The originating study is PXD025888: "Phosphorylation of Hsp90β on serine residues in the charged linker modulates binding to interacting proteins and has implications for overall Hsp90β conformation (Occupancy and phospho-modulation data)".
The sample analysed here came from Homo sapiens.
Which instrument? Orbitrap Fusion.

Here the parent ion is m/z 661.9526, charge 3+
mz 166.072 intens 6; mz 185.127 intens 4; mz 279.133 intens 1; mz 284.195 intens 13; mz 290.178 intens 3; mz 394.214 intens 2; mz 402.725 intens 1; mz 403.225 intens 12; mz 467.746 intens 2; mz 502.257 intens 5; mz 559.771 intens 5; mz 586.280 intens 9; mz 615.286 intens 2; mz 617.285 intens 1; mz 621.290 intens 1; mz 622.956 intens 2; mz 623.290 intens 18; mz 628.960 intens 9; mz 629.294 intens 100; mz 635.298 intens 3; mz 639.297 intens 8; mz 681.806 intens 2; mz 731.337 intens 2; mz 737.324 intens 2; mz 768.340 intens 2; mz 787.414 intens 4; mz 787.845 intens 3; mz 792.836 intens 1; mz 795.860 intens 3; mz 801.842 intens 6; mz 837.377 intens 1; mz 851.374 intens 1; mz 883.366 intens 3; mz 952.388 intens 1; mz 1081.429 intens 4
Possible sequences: {"ER[Label:13C(6)15N(4)]EVDEDS[Phospho]EPER[Label:13C(6)15N(4)]EVR[Label:13C(6)15N(4)]": 0.99}
PTMs: a heavy SILAC label on R2, phosphorylation on S8, a heavy SILAC label on R12 and a heavy SILAC label on R15; Theoretical neutral mass: 1982.8361 Da; Backbone bonds with an ion: 8 of 14; Protein match: Ubiquitin carboxyl-terminal hydrolase 39 (USP39, Q53GS9); Residues: 75-89; Taxon: Homo sapiens; Neutral mass: 1982.836 Da; Order taken from the database: E1-D5, P10-E11, R12-E13
Peak assignments: 185.127 y1, 279.133 b2-NH3, 284.195 y2, 290.178 y4++, 403.225 y6++, 467.746 y7++, 502.257 y8-H3PO4++, 559.771 y9-H3PO4++, 621.290 b5-H2O, 629.294 prec-H3PO4+++, 639.297 b5, 681.806 y11-H3PO4++, 731.337 y12-H3PO4++, 737.324 b12-H3PO4++, 768.340 b6, 795.860 y13-H3PO4++, 801.842 b13-H3PO4++, 851.374 b14-H3PO4++, 883.366 b7, 952.388 b8-H3PO4, 1081.429 b9-H3PO4